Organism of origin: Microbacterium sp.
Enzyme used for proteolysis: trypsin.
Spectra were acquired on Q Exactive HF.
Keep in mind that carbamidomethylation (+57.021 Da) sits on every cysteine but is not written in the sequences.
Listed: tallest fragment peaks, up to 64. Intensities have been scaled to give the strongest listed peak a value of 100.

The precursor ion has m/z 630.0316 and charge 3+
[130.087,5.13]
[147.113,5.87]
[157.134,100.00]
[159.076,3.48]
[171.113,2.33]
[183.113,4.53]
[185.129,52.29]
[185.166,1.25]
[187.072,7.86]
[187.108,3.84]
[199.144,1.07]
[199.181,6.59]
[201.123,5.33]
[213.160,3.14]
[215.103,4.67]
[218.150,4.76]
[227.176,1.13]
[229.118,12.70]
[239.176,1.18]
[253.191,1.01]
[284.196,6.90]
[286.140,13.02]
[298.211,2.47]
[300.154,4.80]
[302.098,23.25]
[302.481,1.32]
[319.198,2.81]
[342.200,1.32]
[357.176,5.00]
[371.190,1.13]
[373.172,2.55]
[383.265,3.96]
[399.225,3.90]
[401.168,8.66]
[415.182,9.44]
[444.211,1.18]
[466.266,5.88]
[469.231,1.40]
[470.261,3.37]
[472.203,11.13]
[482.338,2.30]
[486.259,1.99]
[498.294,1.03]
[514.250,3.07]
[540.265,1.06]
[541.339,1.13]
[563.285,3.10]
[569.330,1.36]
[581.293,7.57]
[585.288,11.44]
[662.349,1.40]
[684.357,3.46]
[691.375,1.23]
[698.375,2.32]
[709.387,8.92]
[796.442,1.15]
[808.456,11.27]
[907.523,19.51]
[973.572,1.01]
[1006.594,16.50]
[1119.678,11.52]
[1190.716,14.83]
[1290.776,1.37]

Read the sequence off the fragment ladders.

The precursor has m/z 630.0316 and charge 3+, which gives a neutral mass of 1887.073 Da.

y series from the C-terminal end, starting value H2O + H+ (19.018):
y1 147.113: +128.095 = K
y2 218.150: +71.037 = A
y3 319.198: +101.048 = T
y4 466.266: +147.068 = F
y5 581.293: +115.027 = D
y6 709.387: +128.094 = K
y7 808.456: +99.069 = V
y8 907.523: +99.067 = V
y9 1006.594: +99.071 = V
y10 1119.678: +113.084 = L/I
y11 1190.716: +71.038 = A
From the last y ion to the intact peptide (MH+): 697.36 = a gap, not read here

b series from the N-terminal end, starting value H+ (1.007):
b2 185.129: +184.122 = possibly A + L/I
b3 298.211: +113.082 = L/I
b? 698.375: +400.164 = a gap, not read here

These steps get as far as <184.122>L<400.164>ALVVVKDFTAK, leaving the gaps open. L = Leu or Ile.

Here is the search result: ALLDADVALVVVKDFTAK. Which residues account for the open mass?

AL weighs 184.121, for the gap of 184.122.
DADV weighs 400.159, for the gap of 400.164.
Whole peptide: calculated 1887.072 Da, measured 1887.073.

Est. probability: 99%
Explained peaks: 147.113: y1, 218.150: y2, 319.198: y3, 466.266: y4, 581.293: y5, 709.387: y6, 808.456: y7, 907.523: y8, 1006.594: y9, 1119.678: y10, 1190.716: y11, 185.129: b2, 298.211: b3, 698.375: b7, 130.087: y1-NH3, 201.123: y2-NH3, 563.285: y5-H2O, 691.375: y6-H2O, 1290.776: b13-NH3, 157.134: a2, 159.076: int. DA-CO, 171.113: int. VA, 185.166: int. LV-CO, 187.072: int. DA, 187.108: int. DV-CO, 199.144: int. VV, 199.181: int. LL-CO, 213.160: int. LV, 215.103: int. DV, 227.176: int. LL, 229.118: int. LD, 284.196: int. VAL, 286.140: int. ADV, 300.154: int. LDA, 302.098: int. DAD, 342.200: int. LLD, 357.176: int. ADVA, 383.265: int. VALV, 399.225: int. DVAL, 401.168: int. DADV, 415.182: int. LDAD